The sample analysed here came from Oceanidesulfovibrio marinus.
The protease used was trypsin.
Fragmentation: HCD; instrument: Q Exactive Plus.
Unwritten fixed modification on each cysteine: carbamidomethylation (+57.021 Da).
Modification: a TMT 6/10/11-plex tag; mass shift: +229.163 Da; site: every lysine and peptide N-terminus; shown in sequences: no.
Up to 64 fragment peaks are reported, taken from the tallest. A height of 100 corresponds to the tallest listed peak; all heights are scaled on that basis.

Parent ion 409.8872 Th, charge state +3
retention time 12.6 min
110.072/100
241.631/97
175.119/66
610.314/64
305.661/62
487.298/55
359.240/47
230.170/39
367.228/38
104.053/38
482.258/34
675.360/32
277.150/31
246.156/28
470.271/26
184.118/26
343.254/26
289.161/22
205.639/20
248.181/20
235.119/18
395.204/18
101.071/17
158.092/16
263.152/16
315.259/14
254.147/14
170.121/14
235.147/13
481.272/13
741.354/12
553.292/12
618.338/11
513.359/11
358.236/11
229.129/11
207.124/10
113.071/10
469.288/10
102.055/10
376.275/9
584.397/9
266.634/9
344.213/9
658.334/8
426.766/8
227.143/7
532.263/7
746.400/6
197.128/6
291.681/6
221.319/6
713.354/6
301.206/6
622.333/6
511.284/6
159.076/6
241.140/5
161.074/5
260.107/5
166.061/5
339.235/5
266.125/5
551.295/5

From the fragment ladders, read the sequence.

Neutral precursor mass: 1226.640 Da, from m/z 409.8872 at charge 3+.

Take water plus a proton (19.018) as the start and read the y series from the C-terminus:
y1 175.119: +156.101 = R
y2 246.156: +71.037 = A
y3 359.240: +113.084 = L/I
y4 487.298: +128.058 = Q
y5 618.338: +131.040 = M
y6 675.360: +57.022 = G
y7 746.400: +71.040 = A
The gap from the last y ion to the whole peptide (MH+) is 481.25, which corresponds to possibly D + H, after taking off the terminal +229.16

The b series goes from the N-terminus, and its starting value is a proton (1.007):
b1 367.228: +366.221 = H with the terminal +229.16
b2 482.258: +115.030 = D
b3 553.292: +71.034 = A
b4 610.314: +57.022 = G
b5 741.354: +131.040 = M

The matching sequence is HDAGMQLAR, which has a calculated mass of 1226.639 Da. The mass differences alone cannot distinguish L from I.

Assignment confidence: 0.99
Fragment annotation:
mz,ion
101.071,imm(Q)
104.053,imm(M)
110.072,imm(H)
158.092,y1-NH3
175.119,y1
184.118,b1 2+
229.129,y2-NH3
230.170,tag ion
241.631,b2 2+
246.156,y2
260.107,int. MQ
277.150,b3 2+
305.661,b4 2+
339.235,a1
359.240,y3
367.228,b1
469.288,y4-H2O
470.271,y4-NH3
482.258,b2
487.298,y4
553.292,b3
610.314,b4
618.338,y5
658.334,y6-NH3
675.360,y6
741.354,b5
746.400,y7
Further peaks fit a co-eluting peptide: ILGAHPHEQDGEHGYR, 5+, precursor 409.81. Ions: y3 395.204, b3 513.359, y4 532.263, b4 584.397